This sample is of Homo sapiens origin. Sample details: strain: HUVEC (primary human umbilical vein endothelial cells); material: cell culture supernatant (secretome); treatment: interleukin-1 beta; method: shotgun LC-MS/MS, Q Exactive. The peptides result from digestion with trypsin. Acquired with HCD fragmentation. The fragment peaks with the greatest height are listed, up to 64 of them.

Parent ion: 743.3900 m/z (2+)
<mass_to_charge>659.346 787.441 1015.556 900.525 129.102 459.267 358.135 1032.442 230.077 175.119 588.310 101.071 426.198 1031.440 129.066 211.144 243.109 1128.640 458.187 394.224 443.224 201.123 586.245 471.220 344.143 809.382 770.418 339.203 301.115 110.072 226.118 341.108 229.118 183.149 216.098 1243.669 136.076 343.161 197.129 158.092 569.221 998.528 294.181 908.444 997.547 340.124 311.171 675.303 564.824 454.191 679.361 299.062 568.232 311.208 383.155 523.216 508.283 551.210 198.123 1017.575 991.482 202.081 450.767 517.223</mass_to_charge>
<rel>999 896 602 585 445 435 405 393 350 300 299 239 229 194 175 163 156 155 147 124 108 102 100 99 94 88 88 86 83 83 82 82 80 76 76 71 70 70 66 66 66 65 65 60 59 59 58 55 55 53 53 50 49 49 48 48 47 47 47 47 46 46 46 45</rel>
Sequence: GANDLDIKAEGNIR, 99%
PTMs: none
Formula: C61H104N20O23
Mass error: +4.8 ppm
Intensity explained: 73%
Bond coverage: 10 of 13
Protein: Collagen alpha-2(V) chain (COL5A2, P05997)
Protein positions: 1427-1440
Organism: Homo sapiens
Measured neutral mass: 1484.765 Da
Order taken from the database: G1-A2, G11-I13
Assigned peaks: 659.346 = y6 | 787.441 = y7 | 1015.556 = y9 | 900.525 = y8 | 459.267 = y4 | 358.135 = b4 | 230.077 = internal ND | 175.119 = y1 | 588.310 = y5 | 101.071 = a2 | 129.066 = b2 | 243.109 = b3 | 1128.640 = y10 | 458.187 = internal NDLD | 394.224 = y7++ | 443.224 = a5 | 201.123 = internal DL-CO | 586.245 = b6 | 471.220 = b5 | 344.143 = internal DLD | 770.418 = y7-NH3 | 301.115 = internal AND | 341.108 = b4-NH3 | 229.118 = internal DL | 1243.669 = y11 | 343.161 = internal NDL | 158.092 = y1-NH3 | 569.221 = b6-NH3 | 998.528 = y9-NH3 | 997.547 = y9-H2O | 340.124 = b4-H2O | 564.824 = y10++ | 454.191 = b5-NH3 | 679.361 = y12++ | 568.232 = b6-H2O | 508.283 = y9++ | 202.081 = internal ND-CO | 450.767 = y8++